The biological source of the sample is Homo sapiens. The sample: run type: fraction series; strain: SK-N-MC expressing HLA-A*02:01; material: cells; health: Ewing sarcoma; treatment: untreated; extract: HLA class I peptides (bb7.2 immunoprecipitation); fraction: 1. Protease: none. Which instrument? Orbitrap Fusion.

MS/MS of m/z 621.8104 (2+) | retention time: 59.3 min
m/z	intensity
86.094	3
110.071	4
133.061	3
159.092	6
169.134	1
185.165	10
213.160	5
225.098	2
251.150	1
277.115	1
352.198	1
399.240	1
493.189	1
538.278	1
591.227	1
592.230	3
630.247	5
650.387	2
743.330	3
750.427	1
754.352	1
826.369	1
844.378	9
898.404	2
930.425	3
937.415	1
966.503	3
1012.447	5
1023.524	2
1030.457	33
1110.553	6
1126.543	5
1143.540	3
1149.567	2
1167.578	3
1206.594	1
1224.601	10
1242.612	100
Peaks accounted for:
133.061	y(2) +GG
277.115	y(4) +GS
493.189	y(6) +SE
630.247	y(7) +H
743.330	y(8) +L
844.378	y(9) +T
1030.457	y(10) +W
1143.540	y(11) +L
213.160	b(2) +VL
399.240	b(3) +W
750.427	b(6) +TLH
966.503	b(8) +SE
1023.524	b(9) +G
1110.553	b(10) +S
1167.578	b(11) +G
826.369	y(9)-18
1012.447	y(10)-18
1149.567	b(11)-18
185.165	a(2)
1242.612	prec
225.098	internal HS
251.150	internal LH
352.198	internal TLH
538.278	internal WTLH
86.094	imm(L/I)
110.071	imm(H)
159.092	imm(W)
Peptide call: VLWTLHSEGSGG
Estimated probability: 0.99
Modified residues: none
Calculated mass: 1241.6041 Da
Precursor mass error: +1.8 ppm
Share of listed intensity explained: 87%
Backbone bonds with an ion: 10 of 11
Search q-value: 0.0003
Species: Homo sapiens
Neutral mass: 1241.606 Da
Order not shown by the fragments: S7-E8